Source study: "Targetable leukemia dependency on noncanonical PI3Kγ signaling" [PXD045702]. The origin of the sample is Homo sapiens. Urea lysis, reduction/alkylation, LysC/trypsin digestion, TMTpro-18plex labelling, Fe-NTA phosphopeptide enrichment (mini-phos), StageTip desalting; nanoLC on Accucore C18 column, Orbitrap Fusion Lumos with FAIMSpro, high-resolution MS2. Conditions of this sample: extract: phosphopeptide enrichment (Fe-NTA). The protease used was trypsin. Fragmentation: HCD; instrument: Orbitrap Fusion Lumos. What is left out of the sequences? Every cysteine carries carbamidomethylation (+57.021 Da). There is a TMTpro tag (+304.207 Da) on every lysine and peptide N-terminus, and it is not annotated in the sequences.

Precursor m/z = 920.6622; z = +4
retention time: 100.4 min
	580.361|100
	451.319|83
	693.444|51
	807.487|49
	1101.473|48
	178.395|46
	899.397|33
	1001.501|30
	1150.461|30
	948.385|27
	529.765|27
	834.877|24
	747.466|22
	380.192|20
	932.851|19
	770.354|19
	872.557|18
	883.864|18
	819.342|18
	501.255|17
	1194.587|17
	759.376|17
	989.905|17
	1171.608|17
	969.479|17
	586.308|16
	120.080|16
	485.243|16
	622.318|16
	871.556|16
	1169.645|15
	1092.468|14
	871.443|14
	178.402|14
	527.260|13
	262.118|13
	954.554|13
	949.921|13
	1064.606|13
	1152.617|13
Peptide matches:
  MADHLEGLS(ph)S(ph)DDEETSTDITNFNLEK | 98%
Elemental formula: C136[13C]14H239N33[15N]4O63P2S
Calculated mass: 3678.6182 Da
Precursor mass error: +0.4 ppm
Explained intensity: 63%
Bond coverage: 12 of 25
Protein match: PAX3- and PAX7-binding protein 1 (PAXBP1, Q9Y5B6)
Protein's organism: Homo sapiens
Order taken from the database: M1-D3, L5-E6, S9-E13, E14-I19, T20-N21
What each peak is:
580.36	y2
451.32	y1
693.44	y3
807.49	y4
1001.50	b6
1150.46	b18-98^2
948.39	b14-98^2
529.77	b7^2
380.19	b4^2
932.85	b13^2
883.86	b13-98^2
819.34	b12-98^2
501.26	b6^2
759.38	b4
1171.61	b8
586.31	b8^2
120.08	imm F
622.32	b3
1169.65	y7
262.12	int(NF)
954.55	y5
1152.62	y7-17